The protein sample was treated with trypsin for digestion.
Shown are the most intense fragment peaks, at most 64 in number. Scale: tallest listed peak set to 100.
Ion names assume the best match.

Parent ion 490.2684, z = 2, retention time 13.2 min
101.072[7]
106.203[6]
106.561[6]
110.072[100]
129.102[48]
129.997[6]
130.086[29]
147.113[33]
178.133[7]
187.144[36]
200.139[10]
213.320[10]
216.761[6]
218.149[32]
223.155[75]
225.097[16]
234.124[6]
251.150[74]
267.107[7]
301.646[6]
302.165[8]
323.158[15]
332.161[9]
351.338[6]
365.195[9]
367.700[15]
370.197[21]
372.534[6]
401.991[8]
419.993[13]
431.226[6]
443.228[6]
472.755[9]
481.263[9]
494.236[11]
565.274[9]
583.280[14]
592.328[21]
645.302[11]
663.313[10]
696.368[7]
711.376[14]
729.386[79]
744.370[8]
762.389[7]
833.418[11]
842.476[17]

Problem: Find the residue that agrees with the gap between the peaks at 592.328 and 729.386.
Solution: The gap comes to 137.058. The residue that fits is histidine (H), residue mass 137.059.

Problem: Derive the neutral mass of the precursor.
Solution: 978.522 Da, obtained as 2 × (m/z − 1.00728).

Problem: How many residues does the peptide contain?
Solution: 9 amino acid residues.

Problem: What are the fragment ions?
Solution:
H immonium: 110.072
y1-H2O+: 129.102
y1-NH3+: 130.086
y1+: 147.113
y2-H2O+: 200.139
y2+: 218.149
a2+: 223.155
b2+: 251.150
b6-H2O++: 323.158
b6++: 332.161
y7++: 365.195
b3-H2O+: 370.197
prec-H2O++: 481.263
y6+: 592.328
b6-H2O+: 645.302
b6+: 663.313
y7-H2O+: 711.376
y7+: 729.386
b7-H2O+: 744.370
b7+: 762.389
b8+: 833.418
y8+: 842.476

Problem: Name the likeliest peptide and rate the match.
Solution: HLHTSSVAK, 0.99

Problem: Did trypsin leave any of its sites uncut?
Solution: No missed cleavages.

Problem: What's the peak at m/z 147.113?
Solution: The peak at m/z 147.113 belongs to y1+, i.e. the last residue (K), charge 1+.